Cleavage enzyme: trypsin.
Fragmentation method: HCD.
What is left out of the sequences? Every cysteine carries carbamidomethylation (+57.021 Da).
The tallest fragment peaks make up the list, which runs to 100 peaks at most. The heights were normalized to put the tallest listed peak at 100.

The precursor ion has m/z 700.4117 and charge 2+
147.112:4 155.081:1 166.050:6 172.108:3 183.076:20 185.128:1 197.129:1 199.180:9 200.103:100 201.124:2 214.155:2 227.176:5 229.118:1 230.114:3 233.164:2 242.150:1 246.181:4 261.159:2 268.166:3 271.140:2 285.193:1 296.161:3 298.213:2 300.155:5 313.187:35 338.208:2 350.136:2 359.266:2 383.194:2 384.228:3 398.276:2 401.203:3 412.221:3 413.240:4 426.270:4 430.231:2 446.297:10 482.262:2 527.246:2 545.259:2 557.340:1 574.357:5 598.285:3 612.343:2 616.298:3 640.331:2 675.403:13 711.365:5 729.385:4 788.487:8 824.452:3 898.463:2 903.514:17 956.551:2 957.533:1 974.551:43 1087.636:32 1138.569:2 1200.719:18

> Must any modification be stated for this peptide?
No reportable modification.

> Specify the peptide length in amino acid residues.
13 amino acid residues.

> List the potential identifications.
AQIIADITQSLVK, 99%

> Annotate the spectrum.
{"y1": 147.112, "a2": 172.108, "b2-17": 183.076, "IA internal": 185.128, "II-28 internal": 199.180, "b2": 200.103, "SL internal": 201.124, "QI-28 internal": 214.155, "II internal": 227.176, "DI internal": 229.118, "TQ internal": 230.114, "QI internal": 242.150, "y2": 246.181, "a3": 285.193, "b3-17": 296.161, "IIA internal": 298.213, "IAD internal": 300.155, "b3": 313.187, "y6^2+": 338.208, "y3": 359.266, "a4": 398.276, "ADIT internal": 401.203, "IIAD internal": 413.240, "b4": 426.270, "ITQS internal": 430.231, "y4": 446.297, "y5": 574.357, "y6": 675.403, "y7": 788.487, "y8": 903.514, "y9-17": 957.533, "y9": 974.551, "y10": 1087.636, "y11": 1200.719}

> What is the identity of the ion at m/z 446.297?
Identity of m/z 446.297: y4 - the last 4 residues (SLVK), charge 1+.